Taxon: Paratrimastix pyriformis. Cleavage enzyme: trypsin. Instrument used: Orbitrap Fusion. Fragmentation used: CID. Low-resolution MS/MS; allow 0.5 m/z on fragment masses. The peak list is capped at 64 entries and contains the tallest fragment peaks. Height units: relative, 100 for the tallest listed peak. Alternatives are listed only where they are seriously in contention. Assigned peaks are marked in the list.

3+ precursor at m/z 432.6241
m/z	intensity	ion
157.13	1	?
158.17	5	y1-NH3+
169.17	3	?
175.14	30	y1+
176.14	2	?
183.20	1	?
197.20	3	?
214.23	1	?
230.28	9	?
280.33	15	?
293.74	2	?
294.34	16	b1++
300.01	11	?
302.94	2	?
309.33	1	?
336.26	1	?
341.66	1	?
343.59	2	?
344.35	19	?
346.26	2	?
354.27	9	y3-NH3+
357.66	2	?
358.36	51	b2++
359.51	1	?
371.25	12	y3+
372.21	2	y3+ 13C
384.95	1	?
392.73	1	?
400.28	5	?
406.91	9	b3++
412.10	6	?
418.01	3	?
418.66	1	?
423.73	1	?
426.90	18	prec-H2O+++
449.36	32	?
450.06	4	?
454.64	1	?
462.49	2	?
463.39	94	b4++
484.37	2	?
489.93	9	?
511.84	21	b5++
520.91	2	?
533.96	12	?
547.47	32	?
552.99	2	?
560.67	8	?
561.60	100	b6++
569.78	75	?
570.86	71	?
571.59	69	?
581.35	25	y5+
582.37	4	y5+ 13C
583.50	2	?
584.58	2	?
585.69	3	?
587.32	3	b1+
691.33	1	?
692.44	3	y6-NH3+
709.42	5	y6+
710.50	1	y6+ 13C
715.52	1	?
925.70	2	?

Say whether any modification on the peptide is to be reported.
Yes, this peptide has a TMT 6/10/11-plex tag on the N-terminus and a TMT 6/10/11-plex tag on K1.

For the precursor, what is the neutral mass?
1294.850 Da = 3 × (m/z − 1.00728).

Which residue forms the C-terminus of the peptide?
Arginine (R)

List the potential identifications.
(tmt)-K(tmt)QPIPVR
Confidence: confident, 99%

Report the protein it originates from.
Ribosomal protein L1 (PAPYR_10299, A0ABQ8UA40), residues 139 to 145.

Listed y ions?
y1, y3, y5 and y6.

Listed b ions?
b1, b2, b3, b4, b5 and b6.

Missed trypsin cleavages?
Yes; the enzyme missed 1, after K1.